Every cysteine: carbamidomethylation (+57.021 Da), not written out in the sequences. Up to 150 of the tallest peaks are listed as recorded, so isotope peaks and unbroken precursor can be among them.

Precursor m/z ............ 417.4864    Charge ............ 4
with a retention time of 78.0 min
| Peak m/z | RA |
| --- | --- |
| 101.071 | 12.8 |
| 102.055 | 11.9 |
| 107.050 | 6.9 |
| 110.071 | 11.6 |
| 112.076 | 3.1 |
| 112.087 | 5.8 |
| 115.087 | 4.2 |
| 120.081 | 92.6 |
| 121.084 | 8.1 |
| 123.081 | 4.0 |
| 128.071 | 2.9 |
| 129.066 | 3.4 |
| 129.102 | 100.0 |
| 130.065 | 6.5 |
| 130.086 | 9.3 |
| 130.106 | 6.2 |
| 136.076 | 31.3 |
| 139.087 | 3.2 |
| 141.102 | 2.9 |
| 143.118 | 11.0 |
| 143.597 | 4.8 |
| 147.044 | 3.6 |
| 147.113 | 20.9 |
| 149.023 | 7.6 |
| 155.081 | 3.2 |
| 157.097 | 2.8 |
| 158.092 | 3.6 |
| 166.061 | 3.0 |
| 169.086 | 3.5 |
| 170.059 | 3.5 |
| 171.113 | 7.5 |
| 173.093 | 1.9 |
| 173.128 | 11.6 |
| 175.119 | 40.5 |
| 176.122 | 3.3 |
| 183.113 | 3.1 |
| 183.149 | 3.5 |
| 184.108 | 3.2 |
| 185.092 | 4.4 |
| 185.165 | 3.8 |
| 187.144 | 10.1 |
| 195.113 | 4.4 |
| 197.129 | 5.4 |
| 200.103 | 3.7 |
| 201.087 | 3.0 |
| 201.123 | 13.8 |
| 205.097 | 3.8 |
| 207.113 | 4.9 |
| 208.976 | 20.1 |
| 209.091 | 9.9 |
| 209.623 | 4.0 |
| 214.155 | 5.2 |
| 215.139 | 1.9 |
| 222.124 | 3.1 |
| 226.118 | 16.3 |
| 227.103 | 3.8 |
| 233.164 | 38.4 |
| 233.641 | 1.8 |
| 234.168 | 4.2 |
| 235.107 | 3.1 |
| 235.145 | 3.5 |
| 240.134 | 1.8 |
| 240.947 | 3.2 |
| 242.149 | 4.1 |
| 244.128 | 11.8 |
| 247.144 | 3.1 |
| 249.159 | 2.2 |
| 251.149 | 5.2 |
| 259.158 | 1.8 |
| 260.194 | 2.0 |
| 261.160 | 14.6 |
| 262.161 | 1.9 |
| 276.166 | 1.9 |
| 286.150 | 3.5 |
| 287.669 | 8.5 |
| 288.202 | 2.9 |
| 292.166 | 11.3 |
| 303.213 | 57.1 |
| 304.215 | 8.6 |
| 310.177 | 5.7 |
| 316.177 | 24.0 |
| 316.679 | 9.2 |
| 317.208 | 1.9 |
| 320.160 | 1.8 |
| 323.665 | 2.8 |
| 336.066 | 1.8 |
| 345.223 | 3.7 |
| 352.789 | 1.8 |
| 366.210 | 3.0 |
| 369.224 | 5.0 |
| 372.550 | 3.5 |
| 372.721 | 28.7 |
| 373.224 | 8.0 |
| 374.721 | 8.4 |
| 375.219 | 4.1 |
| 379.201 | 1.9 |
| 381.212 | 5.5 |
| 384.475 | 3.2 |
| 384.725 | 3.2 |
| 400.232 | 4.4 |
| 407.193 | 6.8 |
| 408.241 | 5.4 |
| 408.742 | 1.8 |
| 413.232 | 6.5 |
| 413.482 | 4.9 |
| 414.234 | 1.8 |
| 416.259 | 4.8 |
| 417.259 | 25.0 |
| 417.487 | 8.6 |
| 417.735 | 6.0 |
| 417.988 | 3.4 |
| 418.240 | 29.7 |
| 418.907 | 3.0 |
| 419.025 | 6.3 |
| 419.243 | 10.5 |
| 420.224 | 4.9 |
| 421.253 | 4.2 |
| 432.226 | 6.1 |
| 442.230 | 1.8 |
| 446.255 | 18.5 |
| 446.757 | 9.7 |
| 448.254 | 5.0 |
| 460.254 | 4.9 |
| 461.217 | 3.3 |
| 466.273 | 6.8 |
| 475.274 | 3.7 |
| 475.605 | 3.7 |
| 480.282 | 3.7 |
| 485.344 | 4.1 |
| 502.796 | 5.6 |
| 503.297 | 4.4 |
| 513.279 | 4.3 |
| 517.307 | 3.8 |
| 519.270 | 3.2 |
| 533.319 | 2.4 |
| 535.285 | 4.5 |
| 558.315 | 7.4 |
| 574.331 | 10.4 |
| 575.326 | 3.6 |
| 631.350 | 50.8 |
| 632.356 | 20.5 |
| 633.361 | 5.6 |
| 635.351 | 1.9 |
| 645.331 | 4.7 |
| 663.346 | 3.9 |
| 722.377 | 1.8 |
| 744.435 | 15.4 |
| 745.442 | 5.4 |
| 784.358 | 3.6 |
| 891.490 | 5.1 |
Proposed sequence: DKYKQIFLGGVDKR
Estimated probability: 99%
Lower-ranked matches: -
Calculated mass: 1665.9202 Da
Matched intensity: 64%
Protein match: ADP/ATP translocase 2 (SLC25A5, P05141)
Location: 93-106
Taxon: Homo sapiens
Observed mass: 1665.916 Da
Interpreted peaks:
101.071  imm(Q)
112.087  imm(R-NH3)
120.081  imm(F)
121.084  imm(F) M+1
129.102  internal-GV-CO
130.106  internal-GV-CO M+1
136.076  imm(Y)
143.118  internal-LG-CO
143.597  y(2)-NH3++
157.097  internal-GV
158.092  y(1)-NH3
171.113  internal-LG
175.119  y(1)
176.122  y(1) M+1
209.623  y(3)++
214.155  internal-QI-CO
226.118  b(2)-H2O
227.103  b(2)-NH3
233.164  internal-IF-CO
234.168  internal-IF-CO M+1
242.149  internal-QI
244.128  b(2)
259.158  y(4)++
261.160  internal-IF
262.161  internal-IF M+1
287.669  y(5)++
292.166  internal-KY
303.213  y(2)
304.215  y(2) M+1
316.177  y(6)++
316.679  y(6)++ M+1
323.665  b(5)-NH3++
372.721  y(7)++
373.224  y(7)++ M+1
379.201  a(3)
400.232  y(3)-H2O
407.193  b(3)
413.232  prec-NH3++++
413.482  prec-NH3++++ M+1
417.487  prec++++
417.735  prec++++ M+1
417.988  prec++++ M+2
420.224  internal-YKQ
446.255  y(8)++
446.757  y(8)++ M+1
475.274  y(12)+++
475.605  y(12)+++ M+1
502.796  y(9)++
503.297  y(9)++ M+1
517.307  y(4)
535.285  b(4)
558.315  y(10)-NH3++
574.331  y(5)
631.350  y(6)
632.356  y(6) M+1
633.361  y(6) M+2
635.351  a(5)
645.331  b(5)-H2O
663.346  b(5)
744.435  y(7)
745.442  y(7) M+1

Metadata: The specimen is from Homo sapiens. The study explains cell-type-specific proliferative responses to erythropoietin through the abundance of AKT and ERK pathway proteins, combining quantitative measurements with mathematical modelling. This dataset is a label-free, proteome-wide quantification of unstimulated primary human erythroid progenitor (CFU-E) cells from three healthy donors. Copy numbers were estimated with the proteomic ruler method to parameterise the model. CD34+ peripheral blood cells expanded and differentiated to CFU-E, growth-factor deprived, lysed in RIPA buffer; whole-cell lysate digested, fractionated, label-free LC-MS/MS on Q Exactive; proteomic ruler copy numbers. Recorded for this sample: strain: primary erythroid progenitor (CFU-E) cells; material: whole cell lysate; clinical group: healthy donor; treatment: unstimulated, growth factor deprived; method: label-free LC-MS/MS, Q Exactive. Peptides were produced with trypsin as the protease. MS2 fragmentation method: HCD.